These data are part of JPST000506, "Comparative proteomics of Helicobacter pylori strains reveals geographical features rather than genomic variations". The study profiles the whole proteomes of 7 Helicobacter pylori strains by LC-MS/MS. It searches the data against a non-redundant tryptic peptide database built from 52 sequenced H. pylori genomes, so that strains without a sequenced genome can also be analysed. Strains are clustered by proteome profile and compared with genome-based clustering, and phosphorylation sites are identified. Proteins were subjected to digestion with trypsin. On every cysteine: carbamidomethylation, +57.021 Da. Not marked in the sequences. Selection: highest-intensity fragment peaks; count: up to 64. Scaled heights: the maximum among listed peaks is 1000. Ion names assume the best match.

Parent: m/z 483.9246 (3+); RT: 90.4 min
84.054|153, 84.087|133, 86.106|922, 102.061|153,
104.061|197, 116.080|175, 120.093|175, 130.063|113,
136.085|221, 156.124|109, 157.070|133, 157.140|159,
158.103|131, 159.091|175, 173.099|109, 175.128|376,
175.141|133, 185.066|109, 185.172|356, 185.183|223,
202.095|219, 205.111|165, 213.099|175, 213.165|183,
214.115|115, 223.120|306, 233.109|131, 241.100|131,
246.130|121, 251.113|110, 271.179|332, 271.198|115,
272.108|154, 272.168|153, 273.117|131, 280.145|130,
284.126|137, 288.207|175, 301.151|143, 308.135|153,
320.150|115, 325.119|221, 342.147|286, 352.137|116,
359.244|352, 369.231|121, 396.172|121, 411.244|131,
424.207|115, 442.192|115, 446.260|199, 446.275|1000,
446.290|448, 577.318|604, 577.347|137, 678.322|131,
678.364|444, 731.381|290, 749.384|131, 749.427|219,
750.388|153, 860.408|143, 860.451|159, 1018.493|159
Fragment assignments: 288.207 -> y2 +IR | 359.244 -> y3 +A | 446.275 -> y4 +S | 577.318 -> y5 +M | 678.364 -> y6 +T | 213.165 -> b2 +LV | 271.179 -> y2-17 | 731.381 -> y7-18 | 860.451 -> y8-18 | 1018.493 -> y10-18 | 301.151 -> internal-VNS
Top hit: LVNSGTEATMSAIR
Posterior probability: 90%
Other possibilities: none
PTMs: none
Monoisotopic mass: 1448.7293 Da
Explained intensity: 29%
Backbone bonds with an ion: 6 of 13
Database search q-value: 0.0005